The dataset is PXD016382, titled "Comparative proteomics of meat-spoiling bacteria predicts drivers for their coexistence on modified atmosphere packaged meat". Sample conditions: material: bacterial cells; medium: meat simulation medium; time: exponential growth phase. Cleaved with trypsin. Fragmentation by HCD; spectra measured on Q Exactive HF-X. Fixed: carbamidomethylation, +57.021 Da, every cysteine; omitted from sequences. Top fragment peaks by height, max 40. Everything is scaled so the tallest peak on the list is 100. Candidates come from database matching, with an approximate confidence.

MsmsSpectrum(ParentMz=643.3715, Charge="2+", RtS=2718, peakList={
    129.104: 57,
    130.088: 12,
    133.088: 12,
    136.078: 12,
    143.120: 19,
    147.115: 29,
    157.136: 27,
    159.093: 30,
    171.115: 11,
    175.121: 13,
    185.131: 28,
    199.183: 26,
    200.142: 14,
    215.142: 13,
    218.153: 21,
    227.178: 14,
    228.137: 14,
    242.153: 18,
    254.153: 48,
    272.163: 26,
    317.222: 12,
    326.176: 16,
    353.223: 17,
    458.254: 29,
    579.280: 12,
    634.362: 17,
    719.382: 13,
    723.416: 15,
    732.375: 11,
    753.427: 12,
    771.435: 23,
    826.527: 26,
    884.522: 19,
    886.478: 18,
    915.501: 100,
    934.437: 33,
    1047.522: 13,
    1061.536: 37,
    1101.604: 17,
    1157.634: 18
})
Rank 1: KGTLYFLTGSAK
Match confidence: very likely
Other candidates: AISVPVGSETLGR - long shot
Molecular formula: C60H96N14O17
Error: +16.1 ppm
Intensity explained: 24%
Bond coverage: 5 of 11
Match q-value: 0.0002
From protein: Methyltransferase domain-containing protein (RAK27_15500, A0AAW9JT87)
Taxon: Carnobacterium maltaromaticum
Observed mass: 1284.728 Da
Order not shown by the fragments: G2-L4, F6-S10
Peaks accounted for under the best match: {"147.115": "y1", "218.153": "y2", "723.416": "y7", "886.478": "y8", "1157.634": "y11", "129.104": "y1-H2O", "130.088": "y1-NH3", "200.142": "y2-H2O", "634.362": "precursor-H2O 2+", "136.078": "Y immonium"}